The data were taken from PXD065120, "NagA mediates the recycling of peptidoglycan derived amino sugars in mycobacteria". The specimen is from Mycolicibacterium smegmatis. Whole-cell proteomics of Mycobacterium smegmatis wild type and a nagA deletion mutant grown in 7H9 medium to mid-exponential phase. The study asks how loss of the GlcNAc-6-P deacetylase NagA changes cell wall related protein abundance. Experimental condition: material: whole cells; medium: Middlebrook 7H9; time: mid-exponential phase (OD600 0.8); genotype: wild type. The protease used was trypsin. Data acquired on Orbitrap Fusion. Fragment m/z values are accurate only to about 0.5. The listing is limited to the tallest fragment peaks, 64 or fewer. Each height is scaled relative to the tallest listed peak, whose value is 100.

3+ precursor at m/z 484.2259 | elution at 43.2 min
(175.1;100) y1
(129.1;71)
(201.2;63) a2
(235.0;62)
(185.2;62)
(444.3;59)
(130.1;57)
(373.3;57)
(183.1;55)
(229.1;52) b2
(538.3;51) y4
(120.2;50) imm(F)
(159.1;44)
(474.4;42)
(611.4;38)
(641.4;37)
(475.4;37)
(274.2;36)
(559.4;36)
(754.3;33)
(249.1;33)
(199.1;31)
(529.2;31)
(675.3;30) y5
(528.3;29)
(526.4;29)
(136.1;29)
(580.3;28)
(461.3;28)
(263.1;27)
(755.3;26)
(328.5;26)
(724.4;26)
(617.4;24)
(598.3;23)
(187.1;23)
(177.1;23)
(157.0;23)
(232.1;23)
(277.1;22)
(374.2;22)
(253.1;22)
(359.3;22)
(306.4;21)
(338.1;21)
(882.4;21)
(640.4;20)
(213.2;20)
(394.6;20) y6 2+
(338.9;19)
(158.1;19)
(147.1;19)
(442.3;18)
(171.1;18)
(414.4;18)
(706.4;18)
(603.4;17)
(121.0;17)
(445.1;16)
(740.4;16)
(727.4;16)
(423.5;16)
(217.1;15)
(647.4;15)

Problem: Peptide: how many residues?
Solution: 12 amino acid residues.

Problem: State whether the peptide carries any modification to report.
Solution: Yes. The peptide carries the following: oxidation on M10.

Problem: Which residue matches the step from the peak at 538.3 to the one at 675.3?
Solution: The distance between the peaks is 137.0, which fits the residue mass of histidine (H), 137.1.

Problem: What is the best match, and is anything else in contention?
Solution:
1. LDFEGTLHDM[Oxidation]TR, 0.99

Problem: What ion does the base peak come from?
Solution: mz=175.1; ion=y1; description=the last residue (R), charge 1+

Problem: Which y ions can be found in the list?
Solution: y1, y4, y5 and y6.

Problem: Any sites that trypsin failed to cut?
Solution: None present.

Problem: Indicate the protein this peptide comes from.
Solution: Malto-oligosyltrehalose trehalohydrolase (treZ, I7G8P5), residues 16 to 27.